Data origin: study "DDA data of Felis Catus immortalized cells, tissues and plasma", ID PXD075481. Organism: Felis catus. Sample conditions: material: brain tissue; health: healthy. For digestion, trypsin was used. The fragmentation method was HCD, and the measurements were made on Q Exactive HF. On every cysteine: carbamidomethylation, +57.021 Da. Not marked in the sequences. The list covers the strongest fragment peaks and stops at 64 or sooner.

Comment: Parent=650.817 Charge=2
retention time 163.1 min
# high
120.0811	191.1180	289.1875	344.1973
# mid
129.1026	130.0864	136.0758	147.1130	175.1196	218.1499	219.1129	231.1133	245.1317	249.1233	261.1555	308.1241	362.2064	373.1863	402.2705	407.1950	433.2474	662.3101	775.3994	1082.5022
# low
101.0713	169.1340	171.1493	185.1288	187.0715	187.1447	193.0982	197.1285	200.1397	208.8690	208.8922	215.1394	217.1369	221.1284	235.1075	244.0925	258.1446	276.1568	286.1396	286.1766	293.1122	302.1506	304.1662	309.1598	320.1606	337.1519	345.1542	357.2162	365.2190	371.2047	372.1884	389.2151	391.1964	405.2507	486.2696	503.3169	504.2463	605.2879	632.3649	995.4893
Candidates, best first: {"AFSGYLGTDQNK": "almost certain, 99%"}
PTMs: none
Chemical formula: C57H85N15O20
Monoisotopic mass: 1299.6095 Da
Intensity explained: 52%
Bonds covered: 9 of 11
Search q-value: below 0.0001
Protein: S-formylglutathione hydrolase (ESD, A0ABI7ZFB1)
Position in protein: 187-198
Species: Felis catus
Annotated peaks: 120.0811 -> imm F | 191.1180 -> a2+ | 136.0758 -> imm Y | 147.1130 -> y1+ | 129.1026 -> y1-H2O+ | 662.3101 -> y6+ | 219.1129 -> b2+ | 261.1555 -> y2+ | 308.1241 -> internal SGY | 130.0864 -> y1-NH3+ | 775.3994 -> y7+ | 1082.5022 -> y10+ | 372.1884 -> y3-NH3+ | 389.2151 -> y3+ | 504.2463 -> y4+ | 101.0713 -> imm Q | 391.1964 -> internal GYLG | 345.1542 -> b4-H2O+ | 605.2879 -> y5+ | 371.2047 -> y3-H2O+ | 244.0925 -> internal DQ | 995.4893 -> y9+ | 235.1075 -> internal FS